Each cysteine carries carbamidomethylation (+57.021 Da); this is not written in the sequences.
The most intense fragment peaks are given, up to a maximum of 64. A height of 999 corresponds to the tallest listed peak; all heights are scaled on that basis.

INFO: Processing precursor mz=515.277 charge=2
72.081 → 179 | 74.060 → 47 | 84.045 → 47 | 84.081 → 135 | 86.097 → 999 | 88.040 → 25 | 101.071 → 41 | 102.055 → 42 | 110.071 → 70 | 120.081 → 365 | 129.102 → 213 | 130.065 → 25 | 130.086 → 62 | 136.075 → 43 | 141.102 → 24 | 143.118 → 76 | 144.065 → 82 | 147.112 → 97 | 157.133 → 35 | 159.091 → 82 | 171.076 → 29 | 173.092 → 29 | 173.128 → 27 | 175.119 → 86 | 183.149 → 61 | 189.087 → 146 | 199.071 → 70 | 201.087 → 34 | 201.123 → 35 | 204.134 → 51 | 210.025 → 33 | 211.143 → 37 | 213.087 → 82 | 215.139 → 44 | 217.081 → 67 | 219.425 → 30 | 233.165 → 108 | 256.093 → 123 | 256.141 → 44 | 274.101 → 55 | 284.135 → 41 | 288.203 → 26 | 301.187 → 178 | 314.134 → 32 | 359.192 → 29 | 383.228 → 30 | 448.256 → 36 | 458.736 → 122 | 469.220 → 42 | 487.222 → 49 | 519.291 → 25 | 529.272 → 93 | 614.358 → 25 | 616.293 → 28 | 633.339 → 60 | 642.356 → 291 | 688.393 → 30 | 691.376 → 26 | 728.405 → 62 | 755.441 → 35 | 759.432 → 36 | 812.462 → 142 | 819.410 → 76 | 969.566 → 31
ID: LPWNAFPGK (favoured) / IPWNAFPGK (outside chance)
I/L variants: identical fragment masses.
Neutral mass: 1028.539 Da
Peak annotations for the first candidate: 147.112 = y1, 204.134 = y2, 301.187 = y3, 448.256 = y4, 519.291 = y5, 633.339 = y6, 819.410 = y7, 458.736 = y8(2+), 211.143 = b2, 129.102 = y1-18, 130.086 = y1-17, 183.149 = a2, 469.220 = internal PWNA, 84.081 = Imm-K-17, 86.097 = Imm-L/I, 120.081 = Imm-F, 159.091 = Imm-W

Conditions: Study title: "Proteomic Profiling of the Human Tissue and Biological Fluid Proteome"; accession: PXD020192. The analysed material came from Homo sapiens. Recorded for this sample: material: medulla oblongata; clinical group: normal. Protein cleavage by trypsin. Fragmentation by HCD; spectra measured on Q Exactive HF.